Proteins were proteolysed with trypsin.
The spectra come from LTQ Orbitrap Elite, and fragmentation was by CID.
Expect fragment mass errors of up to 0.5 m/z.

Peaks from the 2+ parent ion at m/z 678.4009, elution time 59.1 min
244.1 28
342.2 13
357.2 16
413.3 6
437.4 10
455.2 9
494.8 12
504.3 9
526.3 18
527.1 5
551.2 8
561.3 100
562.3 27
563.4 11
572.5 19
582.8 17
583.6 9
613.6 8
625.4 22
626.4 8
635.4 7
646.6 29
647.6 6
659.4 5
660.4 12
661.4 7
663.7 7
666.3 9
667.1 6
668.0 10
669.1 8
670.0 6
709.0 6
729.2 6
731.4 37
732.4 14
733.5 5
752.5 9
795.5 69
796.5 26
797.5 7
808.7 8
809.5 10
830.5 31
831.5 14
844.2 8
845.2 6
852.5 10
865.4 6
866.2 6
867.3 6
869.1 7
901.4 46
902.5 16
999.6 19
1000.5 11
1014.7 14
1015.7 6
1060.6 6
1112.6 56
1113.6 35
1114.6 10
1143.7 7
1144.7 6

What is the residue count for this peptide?
The peptide is 12 residues long.

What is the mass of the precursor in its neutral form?
Result 1354.787 Da; calc: (m/z − 1.00728) × 2.

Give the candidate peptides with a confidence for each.
VIEIAVK(+42.01)GM(+15.99)LPK, very high

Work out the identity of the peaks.
561.3  y5
795.5  b7
1112.6  b10
901.4  y8
731.4  y6
1113.6  b10 iso1
830.5  y7
244.1  y2
562.3  y5 iso1
796.5  b7 iso1
625.4  b6
572.5  y10++
999.6  b9
526.3  b5
357.2  y3
902.5  y8 iso1
732.4  y6 iso1
831.5  y7 iso1
342.2  b3
1000.5  b9 iso1
852.5  b8
437.4  b4-H2O
504.3  y4
455.2  b4
626.4  b6 iso1
1143.7  y10
1144.7  y10 iso1
527.1  b5 iso1

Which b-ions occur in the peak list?
b3, b4, b5, b6, b7, b8, b9 and b10.

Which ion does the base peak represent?
m/z 561.3: y5, the last 5 residues (GMLPK), charge 1+.

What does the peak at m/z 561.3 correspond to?
That peak, m/z 561.3, is y5: the last 5 residues (GMLPK), charge 1+.